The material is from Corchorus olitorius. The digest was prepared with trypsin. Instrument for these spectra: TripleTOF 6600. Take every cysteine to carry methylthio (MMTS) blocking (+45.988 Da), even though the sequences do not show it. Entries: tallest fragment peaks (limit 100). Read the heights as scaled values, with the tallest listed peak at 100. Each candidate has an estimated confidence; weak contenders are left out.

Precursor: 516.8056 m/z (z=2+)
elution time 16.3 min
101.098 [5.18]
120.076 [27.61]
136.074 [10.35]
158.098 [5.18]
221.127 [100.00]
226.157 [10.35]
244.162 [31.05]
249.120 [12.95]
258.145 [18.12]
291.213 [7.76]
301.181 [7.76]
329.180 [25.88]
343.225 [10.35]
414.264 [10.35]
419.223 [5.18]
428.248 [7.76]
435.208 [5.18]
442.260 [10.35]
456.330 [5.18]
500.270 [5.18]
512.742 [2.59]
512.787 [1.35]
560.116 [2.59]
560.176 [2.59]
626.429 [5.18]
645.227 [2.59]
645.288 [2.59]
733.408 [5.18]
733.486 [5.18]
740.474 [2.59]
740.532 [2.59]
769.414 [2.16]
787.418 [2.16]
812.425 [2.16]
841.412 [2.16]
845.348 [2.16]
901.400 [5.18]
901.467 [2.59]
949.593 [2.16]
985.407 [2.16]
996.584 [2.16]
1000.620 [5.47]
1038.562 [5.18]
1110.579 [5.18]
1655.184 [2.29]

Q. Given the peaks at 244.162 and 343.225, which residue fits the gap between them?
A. Measured gap 99.063 versus residue mass 99.068: a match to valine (V).

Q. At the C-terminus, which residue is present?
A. It is lysine (K).

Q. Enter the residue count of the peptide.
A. Number of residues: 10.

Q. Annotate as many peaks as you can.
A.
mz,ion
120.076,immonium F
221.127,a2
226.157,y2-H2O
244.162,y2
249.120,b2
258.145,SGI internal
329.180,ASGI internal
343.225,y3
456.330,y4
626.429,y6

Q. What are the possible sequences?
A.
  TFASGIIVPK: 0.99

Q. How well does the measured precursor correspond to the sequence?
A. The expected m/z is 516.8080, making the error -4.7 ppm.

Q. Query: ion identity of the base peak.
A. Ion a2 is the peak at m/z 221.127: the first 2 residues (TF), charge 1+, minus CO.